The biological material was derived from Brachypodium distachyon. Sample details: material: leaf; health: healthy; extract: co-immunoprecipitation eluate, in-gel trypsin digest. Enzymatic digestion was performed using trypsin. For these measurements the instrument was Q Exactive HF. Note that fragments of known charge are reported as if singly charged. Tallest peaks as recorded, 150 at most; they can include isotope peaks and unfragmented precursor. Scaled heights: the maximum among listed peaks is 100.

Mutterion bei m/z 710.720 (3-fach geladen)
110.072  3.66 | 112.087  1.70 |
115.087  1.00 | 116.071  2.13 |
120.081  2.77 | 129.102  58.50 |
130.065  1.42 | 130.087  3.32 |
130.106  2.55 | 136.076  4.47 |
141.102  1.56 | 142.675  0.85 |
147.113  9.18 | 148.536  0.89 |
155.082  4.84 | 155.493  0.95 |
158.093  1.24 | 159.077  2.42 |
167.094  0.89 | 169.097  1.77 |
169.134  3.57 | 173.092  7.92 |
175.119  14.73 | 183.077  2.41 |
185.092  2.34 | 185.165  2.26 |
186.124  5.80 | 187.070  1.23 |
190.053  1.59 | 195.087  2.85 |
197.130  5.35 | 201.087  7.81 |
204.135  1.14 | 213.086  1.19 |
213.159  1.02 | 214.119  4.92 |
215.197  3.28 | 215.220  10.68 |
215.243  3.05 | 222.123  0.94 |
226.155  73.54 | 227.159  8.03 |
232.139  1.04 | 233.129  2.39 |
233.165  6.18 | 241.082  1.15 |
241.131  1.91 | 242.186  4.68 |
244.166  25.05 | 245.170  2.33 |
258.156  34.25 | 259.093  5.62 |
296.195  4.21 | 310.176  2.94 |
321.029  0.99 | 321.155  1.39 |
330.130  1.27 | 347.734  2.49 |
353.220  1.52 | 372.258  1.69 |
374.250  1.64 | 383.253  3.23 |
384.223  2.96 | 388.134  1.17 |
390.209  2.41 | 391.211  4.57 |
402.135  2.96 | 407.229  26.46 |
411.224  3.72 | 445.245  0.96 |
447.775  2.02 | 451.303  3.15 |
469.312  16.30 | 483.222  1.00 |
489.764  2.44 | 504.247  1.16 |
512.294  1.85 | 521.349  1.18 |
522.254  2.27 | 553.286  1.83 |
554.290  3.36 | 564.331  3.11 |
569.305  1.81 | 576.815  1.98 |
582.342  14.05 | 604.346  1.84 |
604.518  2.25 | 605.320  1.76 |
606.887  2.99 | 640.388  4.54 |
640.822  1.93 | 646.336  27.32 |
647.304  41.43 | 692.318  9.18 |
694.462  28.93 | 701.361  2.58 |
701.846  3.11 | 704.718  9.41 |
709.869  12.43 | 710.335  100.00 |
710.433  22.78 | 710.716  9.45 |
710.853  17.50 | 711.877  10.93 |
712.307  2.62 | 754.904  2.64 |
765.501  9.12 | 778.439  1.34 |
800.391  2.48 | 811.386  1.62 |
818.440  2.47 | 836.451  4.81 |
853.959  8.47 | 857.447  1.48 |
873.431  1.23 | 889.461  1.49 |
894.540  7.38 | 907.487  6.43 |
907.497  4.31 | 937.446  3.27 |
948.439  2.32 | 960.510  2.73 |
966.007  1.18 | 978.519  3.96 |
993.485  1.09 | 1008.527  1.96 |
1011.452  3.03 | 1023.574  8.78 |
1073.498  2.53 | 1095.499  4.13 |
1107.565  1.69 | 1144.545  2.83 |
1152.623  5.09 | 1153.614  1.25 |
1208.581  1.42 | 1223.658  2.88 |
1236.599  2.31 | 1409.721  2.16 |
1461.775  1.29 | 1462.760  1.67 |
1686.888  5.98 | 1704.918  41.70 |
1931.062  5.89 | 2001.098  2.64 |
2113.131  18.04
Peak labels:
226.16,y2-H2O
129.10,y1-H2O
1704.92,y16
694.46,y6
244.17,y2
469.31,y4
710.72,parent+++
704.72,parent-H2O+++
147.11,y1
765.50,y7
1023.57,y9
227.16,y2-H2O isotope
173.09,a2
201.09,b2
894.54,y8
907.49,b9
1686.89,y16-H2O
1152.62,y10
836.45,b8
296.20,internal PVV
978.52,b10
411.22,internal PVVD
554.29,b11++
130.09,y1-NH3
383.25,y7++
451.30,y4-H2O
1223.66,y11
960.51,b10-H2O
754.90,y14++
2001.10,y19
130.11,y1-H2O isotope
347.73,y6++
818.44,b8-H2O
489.76,b10++
183.08,b2-H2O
245.17,y2 isotope
1236.60,b12
1409.72,y13
447.78,y8++
576.82,y10++
512.29,y9++
604.35,b6-H2O
605.32,b6-NH3
372.26,y3
1107.57,b11
330.13,internal AEE
388.13,internal EEE
445.25,b9-H2O++
Putative IDs:
1. EAPKPVVDAAEEEAPKPKPK | 99%
Share of listed intensity explained: 42% | Bond coverage: 16 of 19 | Protein's organism: Brachypodium distachyon | Order not fixed by the main ion series: P3-K4, P5-V6, P15-K16